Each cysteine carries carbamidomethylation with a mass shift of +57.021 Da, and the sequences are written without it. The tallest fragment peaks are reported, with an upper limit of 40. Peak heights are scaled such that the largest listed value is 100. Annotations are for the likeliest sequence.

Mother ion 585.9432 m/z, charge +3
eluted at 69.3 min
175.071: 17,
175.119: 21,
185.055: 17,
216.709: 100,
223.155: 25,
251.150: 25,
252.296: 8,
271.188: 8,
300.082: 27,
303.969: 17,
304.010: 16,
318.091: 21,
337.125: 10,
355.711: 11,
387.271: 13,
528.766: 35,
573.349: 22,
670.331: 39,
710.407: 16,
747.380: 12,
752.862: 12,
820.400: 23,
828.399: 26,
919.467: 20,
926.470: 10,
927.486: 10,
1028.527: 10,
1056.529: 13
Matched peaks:
m/z 175.119: y1
m/z 820.400: y7
m/z 919.467: y8
m/z 1056.529: y9
m/z 528.766: y9^2
m/z 670.331: y11^2
m/z 318.091: b3
m/z 185.055: b2-H2O
m/z 300.082: b3-H2O
m/z 175.071: a2
Ranking:
- DSDVPWHVSMQVAER [90%]
Mods: none; Elemental formula: C75H114N22O25S; Precursor mass error: +1.8 ppm; Bonds covered: 6 of 14; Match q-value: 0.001; Protein: Palmitoyl-protein thioesterase ABHD10, mitochondrial (abhd10a, A0A8M2BCX5); Protein's organism: Danio rerio

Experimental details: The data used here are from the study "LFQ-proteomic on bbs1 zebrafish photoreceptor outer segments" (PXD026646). The sample was sourced from Danio rerio. Sample conditions: material: photoreceptor outer segments (retina); genotype: bbs1 knockout; time: adult, 5 months; extract: sucrose gradient enriched outer segments. Protein digestion was performed with trypsin. Fragment spectra were generated by HCD and measured on Q Exactive HF.